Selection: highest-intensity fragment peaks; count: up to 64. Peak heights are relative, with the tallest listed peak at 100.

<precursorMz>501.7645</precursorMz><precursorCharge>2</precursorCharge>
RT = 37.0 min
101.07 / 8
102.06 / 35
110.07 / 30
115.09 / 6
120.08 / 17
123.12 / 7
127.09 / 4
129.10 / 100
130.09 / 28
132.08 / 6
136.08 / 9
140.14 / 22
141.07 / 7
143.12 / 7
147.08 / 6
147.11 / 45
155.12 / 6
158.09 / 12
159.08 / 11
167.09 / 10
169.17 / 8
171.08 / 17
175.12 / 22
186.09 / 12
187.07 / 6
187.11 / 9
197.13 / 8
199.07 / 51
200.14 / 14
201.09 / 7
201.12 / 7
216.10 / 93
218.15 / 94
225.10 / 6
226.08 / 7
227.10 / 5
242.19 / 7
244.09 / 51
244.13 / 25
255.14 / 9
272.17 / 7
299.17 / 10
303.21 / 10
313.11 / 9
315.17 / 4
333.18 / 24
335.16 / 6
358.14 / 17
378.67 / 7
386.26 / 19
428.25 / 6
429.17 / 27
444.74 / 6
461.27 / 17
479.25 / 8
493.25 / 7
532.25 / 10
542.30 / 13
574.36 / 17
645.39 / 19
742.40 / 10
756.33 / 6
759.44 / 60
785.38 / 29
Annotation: y1 +K (147.11) | y2 +A (218.15) | y3 +D (333.18) | y4 +K (461.27) | y5 +L (574.36) | y6 +A (645.39) | y7 +N (759.44) | y8 2+ +E (444.74) | b2 +[+57.0215]-GE (244.09) | b3 +N (358.14) | b4 +A (429.17) | b7 +LKD (785.38) | y1-H2O (129.10) | y1-NH3 (130.09) | y2-H2O (200.14) | y2-NH3 (201.12) | y3-H2O (315.17) | b2-H2O (226.08) | a2 (216.10) | p-NH3 2+ (493.25) | int(NA-CO) (158.09) | int(DA-CO) (159.08) | int(NA) (186.09) | int(DA) (187.07) | int(LK) (242.19) | int(KD) (244.13) | int(NAL) (299.17) | int(ALKD) (428.25) | imm. E (102.06)
ID: [+57.0215]-GENALKDAK
Reliability: very likely
Mods: carbamidomethylation on the N-terminus
Chemical formula: C41H71N13O16
Backbone bonds with an ion: 8 of 8
Taxon: Homo sapiens

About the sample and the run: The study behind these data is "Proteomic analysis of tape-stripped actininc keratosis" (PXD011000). Taxonomy: Homo sapiens. The study evaluates tape stripping of the stratum corneum as a non-invasive way to profile the skin proteome in actinic keratosis. Tape strips from lesional and normal skin of five patients were analysed by label-free LC-MS/MS, each in two technical replicate injections. Recorded for this sample: material: skin stratum corneum (tape strip); clinical group: actinic keratosis lesion. The proteins had been digested by trypsin. The measurements used Q Exactive as the mass spectrometer and HCD for fragmentation.